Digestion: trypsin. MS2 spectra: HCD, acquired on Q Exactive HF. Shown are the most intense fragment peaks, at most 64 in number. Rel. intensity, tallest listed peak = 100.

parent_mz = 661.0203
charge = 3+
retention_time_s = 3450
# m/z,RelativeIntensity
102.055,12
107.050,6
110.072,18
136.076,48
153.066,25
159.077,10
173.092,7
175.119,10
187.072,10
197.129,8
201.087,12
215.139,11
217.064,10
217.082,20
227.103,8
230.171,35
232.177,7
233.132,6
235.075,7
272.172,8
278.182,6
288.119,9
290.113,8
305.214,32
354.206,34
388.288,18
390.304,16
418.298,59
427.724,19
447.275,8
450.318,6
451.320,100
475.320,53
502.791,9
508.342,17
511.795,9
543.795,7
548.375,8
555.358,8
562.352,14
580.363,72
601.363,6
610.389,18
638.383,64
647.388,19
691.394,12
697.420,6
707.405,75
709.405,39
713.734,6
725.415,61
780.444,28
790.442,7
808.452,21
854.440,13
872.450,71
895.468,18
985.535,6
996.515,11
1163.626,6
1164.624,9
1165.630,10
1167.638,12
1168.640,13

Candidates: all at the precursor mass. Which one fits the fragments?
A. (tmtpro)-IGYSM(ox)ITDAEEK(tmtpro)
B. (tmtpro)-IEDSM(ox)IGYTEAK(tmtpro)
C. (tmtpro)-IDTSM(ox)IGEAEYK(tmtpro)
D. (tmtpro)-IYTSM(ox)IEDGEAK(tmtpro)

(tmtpro)-IGYSM(ox)ITDAEEK(tmtpro), choice A. b and y ion matches: 12 for A, 2 for B, 2 for C and 2 for D.

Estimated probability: 0.99
Fragment ions:
mz,ion
451.320,y1
580.363,y2
709.405,y3
780.444,y4
895.468,y5
996.515,y6
418.298,b1
475.320,b2
638.383,b3
725.415,b4
872.450,b5
985.535,b6
562.352,y2-H2O
691.394,y3-H2O
707.405,b4-H2O
808.452,b5-CH4SO
854.440,b5-H2O
390.304,a1
610.389,a3
697.420,a4
159.077,internal DA-CO
173.092,internal AE-CO
187.072,internal DA
197.129,internal IT-H2O
201.087,internal AE
215.139,internal IT
217.064,internal SM(ox)-H2O
217.082,internal TD
235.075,internal SM(ox)
288.119,internal TDA
102.055,immonium E
136.076,immonium Y
305.214,tag ion